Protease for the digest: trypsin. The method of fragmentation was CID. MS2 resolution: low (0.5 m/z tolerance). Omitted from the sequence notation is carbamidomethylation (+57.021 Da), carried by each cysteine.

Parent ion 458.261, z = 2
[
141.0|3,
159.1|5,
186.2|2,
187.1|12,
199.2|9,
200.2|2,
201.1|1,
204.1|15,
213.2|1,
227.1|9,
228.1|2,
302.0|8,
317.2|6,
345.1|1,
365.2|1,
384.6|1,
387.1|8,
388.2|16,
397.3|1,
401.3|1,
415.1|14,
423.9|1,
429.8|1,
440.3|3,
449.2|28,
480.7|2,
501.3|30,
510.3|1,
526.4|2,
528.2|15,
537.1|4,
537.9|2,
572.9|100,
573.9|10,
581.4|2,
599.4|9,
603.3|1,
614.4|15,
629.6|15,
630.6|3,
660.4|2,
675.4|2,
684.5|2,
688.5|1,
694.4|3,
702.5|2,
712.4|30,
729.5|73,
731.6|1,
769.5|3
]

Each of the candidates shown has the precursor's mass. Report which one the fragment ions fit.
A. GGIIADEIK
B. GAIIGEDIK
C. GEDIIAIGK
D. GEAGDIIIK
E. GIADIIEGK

C, namely GEDIIAIGK. Matches (b and y ions) = 6 for A, 2 for B, 15 for C, 5 for D and 4 for E.

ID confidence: secure, 99%
Matched peaks: 159.1 a2 | 187.1 b2 or y2-NH3 | 204.1 y2 | 302.0 b3 | 317.2 y3 | 387.1 a4 | 388.2 y4 | 415.1 b4 | 449.2 prec-H2O++ | 501.3 y5 | 528.2 b5 | 599.4 b6 | 614.4 y6 | 694.4 b7-H2O | 712.4 b7 | 729.5 y7 | 769.5 b8